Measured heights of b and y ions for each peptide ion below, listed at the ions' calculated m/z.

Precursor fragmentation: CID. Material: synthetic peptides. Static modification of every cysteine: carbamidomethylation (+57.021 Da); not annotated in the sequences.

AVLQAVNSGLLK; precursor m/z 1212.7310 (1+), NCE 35
[373.281]=2 y3
[412.255]=12 b4
[430.302]=13 y4
[483.293]=28 b5
[517.334]=40 y5
[582.361]=35 b6
[631.377]=100 y6
[696.404]=10 b7
[730.446]=52 y7
[783.436]=34 b8
[801.483]=62 y8
[840.457]=31 b9
[929.541]=20 y9
[953.541]=58 b10
[1042.625]=48 y10
[1066.625]=35 b11
[1141.694]=2 y11

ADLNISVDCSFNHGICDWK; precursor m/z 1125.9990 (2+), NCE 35
[333.192]=45 y2
[414.198]=18 b4
[448.219]=7 y3
[527.282]=23 b5
[608.250]=43 y4
[614.314]=7 b6
[632.282]=4 y10(2+)
[712.298]=10 y11(2+)
[713.383]=8 b7
[721.334]=7 y5
[737.325]=2 b13(2+)
[769.811]=4 y12(2+)
[778.355]=65 y6
[828.410]=19 b8
[862.861]=42 y14(2+)
[902.393]=3 b16(2+)
[915.414]=33 y7
[919.403]=23 y15(2+)
[959.907]=6 b17(2+)
[976.425]=22 y16(2+)
[988.440]=8 b9
[1029.457]=32 y8
[1052.946]=23 b18(2+)
[1075.472]=6 b10
[1090.480]=13 y18(2+)
[1176.526]=16 y9
[1222.541]=3 b11
[1263.557]=23 y10
[1336.584]=5 b12
[1423.588]=90 y11
[1473.643]=43 b13
[1530.664]=7 b14
[1538.615]=73 y12
[1637.683]=22 y13
[1643.748]=36 b15
[1724.716]=53 y14
[1803.779]=5 b16
[1837.800]=3 y15
[1918.806]=100 b17
[1951.843]=1 y16

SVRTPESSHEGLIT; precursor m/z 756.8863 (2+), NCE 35
[233.150]=1 y2
[343.209]=1 b3
[346.234]=1 y3
[379.196]=1 b7(2+)
[403.255]=1 y4
[444.257]=1 b4
[486.735]=1 y9(2+)
[491.241]=3 b9(2+)
[532.298]=1 y5
[535.262]=1 y10(2+)
[555.762]=12 b10(2+)
[584.273]=30 b11(2+)
[585.786]=1 y11(2+)
[640.815]=100 b12(2+)
[663.836]=2 y12(2+)
[669.357]=2 y6
[670.352]=4 b6
[697.357]=96 b13(2+)
[713.370]=1 y13(2+)
[843.421]=2 y8
[844.416]=3 b8
[972.463]=1 y9
[981.475]=8 b9
[1069.516]=2 y10
[1110.517]=4 b10
[1167.539]=1 b11
[1170.564]=1 y11
[1280.623]=1 b12
[1326.665]=1 y12
[1393.707]=1 b13

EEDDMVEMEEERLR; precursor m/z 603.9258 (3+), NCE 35
[175.119]=1 y1
[259.092]=1 b2
[287.177]=1 y4(2+)
[288.203]=1 y2
[351.698]=2 y5(2+)
[374.119]=1 b3
[416.220]=4 y6(2+)
[444.304]=1 y3
[481.740]=24 y7(2+)
[489.146]=1 b4
[546.261]=100 y8(2+)
[573.347]=1 y4
[595.795]=15 y9(2+)
[620.187]=1 b5
[661.316]=18 y10(2+)
[702.389]=5 y5
[718.829]=15 y11(2+)
[719.255]=15 b6
[761.787]=1 b12(2+)
[776.343]=32 y12(2+)
[818.329]=1 b13(2+)
[831.432]=1 y6
[840.864]=1 y13(2+)
[848.298]=1 b7
[962.472]=1 y7
[979.338]=1 b8
[1091.515]=1 y8
[1108.381]=1 b9
[1190.583]=1 y9
[1237.423]=1 b10